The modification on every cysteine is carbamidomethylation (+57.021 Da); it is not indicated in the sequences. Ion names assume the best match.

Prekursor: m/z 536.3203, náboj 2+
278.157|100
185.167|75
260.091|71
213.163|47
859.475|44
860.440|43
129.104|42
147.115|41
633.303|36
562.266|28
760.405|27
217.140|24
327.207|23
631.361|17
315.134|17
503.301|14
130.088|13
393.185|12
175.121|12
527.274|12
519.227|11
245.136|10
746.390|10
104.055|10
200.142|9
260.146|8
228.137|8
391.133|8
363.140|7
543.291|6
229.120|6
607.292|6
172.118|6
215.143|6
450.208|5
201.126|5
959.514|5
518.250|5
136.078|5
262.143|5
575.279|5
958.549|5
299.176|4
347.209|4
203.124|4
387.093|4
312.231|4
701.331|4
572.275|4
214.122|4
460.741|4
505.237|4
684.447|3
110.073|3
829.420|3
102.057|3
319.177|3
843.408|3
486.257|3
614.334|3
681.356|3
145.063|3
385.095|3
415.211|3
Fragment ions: 102.057 -> immonium E, 175.121 -> y1, 185.167 -> a2, 213.163 -> b2, 312.231 -> b3, 315.134 -> internal EQG, 347.209 -> y3, 503.301 -> y5, 614.334 -> y6-NH3, 631.361 -> y6, 760.405 -> y7, 859.475 -> y8, 958.549 -> y9
Top candidate: IVVEQGVTAR (99%)
Modified residues: none | Molecular formula: C46H82N14O15 | Theoretical neutral mass: 1070.6084 Da | Backbone bonds with an ion: 7 of 9 | From protein: D-alanine--D-alanine ligase (ddl, A0A1D2KKK7) | Protein positions: 220-229 | Residues whose order the peaks leave open: G6-V7, T8-A9

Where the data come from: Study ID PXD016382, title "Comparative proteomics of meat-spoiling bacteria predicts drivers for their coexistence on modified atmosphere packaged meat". Protease used: trypsin. Data were collected with HCD fragmentation on Q Exactive HF-X.